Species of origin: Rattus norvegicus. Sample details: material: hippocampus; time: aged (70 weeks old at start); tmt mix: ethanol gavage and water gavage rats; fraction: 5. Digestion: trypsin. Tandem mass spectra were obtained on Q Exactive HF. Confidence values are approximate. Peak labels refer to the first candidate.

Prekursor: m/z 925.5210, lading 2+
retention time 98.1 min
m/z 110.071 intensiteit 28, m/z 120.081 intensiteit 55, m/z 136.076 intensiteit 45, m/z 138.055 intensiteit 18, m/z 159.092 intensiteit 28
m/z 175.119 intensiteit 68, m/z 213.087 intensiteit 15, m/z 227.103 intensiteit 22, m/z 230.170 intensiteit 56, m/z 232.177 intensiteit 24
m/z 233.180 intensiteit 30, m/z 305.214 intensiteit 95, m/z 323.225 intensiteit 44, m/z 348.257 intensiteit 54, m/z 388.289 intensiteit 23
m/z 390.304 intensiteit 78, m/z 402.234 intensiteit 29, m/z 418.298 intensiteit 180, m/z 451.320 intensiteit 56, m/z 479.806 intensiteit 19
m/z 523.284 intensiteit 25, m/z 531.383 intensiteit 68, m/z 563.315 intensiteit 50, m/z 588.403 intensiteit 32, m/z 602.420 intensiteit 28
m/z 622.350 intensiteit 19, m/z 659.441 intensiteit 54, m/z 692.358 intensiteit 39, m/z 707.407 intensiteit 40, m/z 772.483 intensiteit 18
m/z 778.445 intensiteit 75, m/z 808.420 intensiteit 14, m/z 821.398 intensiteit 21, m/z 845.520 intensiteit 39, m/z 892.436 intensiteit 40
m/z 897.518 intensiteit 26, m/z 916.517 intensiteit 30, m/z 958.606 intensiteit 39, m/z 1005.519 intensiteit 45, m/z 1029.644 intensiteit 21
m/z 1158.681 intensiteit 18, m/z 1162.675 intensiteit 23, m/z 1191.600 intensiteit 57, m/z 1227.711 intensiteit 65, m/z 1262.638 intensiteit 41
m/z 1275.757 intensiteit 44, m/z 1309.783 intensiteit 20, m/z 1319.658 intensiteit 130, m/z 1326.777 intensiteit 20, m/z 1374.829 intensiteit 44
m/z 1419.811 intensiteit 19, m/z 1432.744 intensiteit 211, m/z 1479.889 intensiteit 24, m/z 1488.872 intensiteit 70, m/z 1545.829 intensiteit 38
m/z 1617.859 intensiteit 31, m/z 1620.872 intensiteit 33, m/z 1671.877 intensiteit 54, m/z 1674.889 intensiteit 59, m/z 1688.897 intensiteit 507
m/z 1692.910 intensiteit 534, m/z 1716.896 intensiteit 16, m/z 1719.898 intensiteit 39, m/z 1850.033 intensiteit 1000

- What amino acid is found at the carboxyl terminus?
  Arginine, written R.

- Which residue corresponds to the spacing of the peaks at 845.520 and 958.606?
  Difference 113.086, in line with leucine or isoleucine (L/I) (residue mass 113.084).

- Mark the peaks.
  - y1 +R, 175.119
- y5, 563.315
- y6 +E, 692.358
- y7 +E, 821.398
- y8 +A, 892.436
- y9 +L, 1005.519
- y10 +W, 1191.600
- y11 +A, 1262.638
- y12 +G, 1319.658
- y13 +L, 1432.744
- b1 +[+304.2071]-I, 418.298
- b2 +L, 531.383
- b3 +G, 588.403
- b4 +A, 659.441
- b5 +W, 845.520
- b6 +L, 958.606
- b7 +A, 1029.644
- b8 +E, 1158.681
- a1, 390.304
- precursor-H2O 2+, 916.517
- precursor, 1850.033
- imm(W), 159.092
- whole tag, 305.214

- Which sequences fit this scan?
  - [+304.2071]-ILGAWLAEETSSLR (0.99)

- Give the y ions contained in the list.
  y1, y5, y6, y7, y8, y9, y10, y11, y12 and y13.

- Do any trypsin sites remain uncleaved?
  No missed sites.

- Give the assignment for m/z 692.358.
  Peak at m/z 692.358, assigned y6: the last 6 residues (ETSSLR), charge 1+.